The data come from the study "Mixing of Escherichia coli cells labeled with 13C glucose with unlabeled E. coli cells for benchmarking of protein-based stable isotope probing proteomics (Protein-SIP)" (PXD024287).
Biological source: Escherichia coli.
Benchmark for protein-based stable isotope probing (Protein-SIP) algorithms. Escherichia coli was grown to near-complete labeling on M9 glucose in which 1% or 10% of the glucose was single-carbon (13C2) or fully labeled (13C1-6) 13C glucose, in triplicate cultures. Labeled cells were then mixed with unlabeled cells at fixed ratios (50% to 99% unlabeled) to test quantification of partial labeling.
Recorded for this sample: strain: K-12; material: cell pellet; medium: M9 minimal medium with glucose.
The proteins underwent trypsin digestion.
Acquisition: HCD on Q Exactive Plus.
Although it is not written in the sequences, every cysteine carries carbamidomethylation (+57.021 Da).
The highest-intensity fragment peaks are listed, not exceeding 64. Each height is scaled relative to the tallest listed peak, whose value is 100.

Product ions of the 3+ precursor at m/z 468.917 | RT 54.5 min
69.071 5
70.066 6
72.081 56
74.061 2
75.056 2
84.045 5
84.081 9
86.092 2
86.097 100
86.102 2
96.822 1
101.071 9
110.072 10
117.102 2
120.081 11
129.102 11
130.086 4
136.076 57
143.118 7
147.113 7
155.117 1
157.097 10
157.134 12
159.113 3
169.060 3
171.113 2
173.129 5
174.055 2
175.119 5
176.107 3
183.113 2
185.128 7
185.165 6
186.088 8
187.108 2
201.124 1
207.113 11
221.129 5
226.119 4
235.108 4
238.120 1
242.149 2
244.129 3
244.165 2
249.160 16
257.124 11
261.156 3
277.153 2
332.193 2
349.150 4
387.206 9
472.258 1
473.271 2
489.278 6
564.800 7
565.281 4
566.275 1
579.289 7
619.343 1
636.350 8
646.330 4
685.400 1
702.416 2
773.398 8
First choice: IYGQAVHFVNTR
Certainty: 0.99
Bond coverage: 7 of 11 | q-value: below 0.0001 | Source protein: LPS-assembly protein LptD (lptD, Q8XA13) | Position in protein: 410-421 | Taxon: Escherichia coli
Ion assignments: y1 +R 175.119, y4 +VNT 489.278, y5 +F 636.350, y6 +H 773.398, y6^2+ 387.206, y8^2+ +AV 472.258, y10^2+ +GQ 564.800, y11^2+ +Y 646.330, b2 +IY 277.153, a2 249.160, int(AV-28) 143.118, int(AV) 171.113, int(GQ) 186.088, int(GQA) 257.124, int(YGQ) 349.150, imm(V) 72.081, imm(T) 74.061, imm(Q-17) 84.045, imm(L/I) 86.097, imm(Q) 101.071, imm(H) 110.072, imm(F) 120.081, imm(Y) 136.076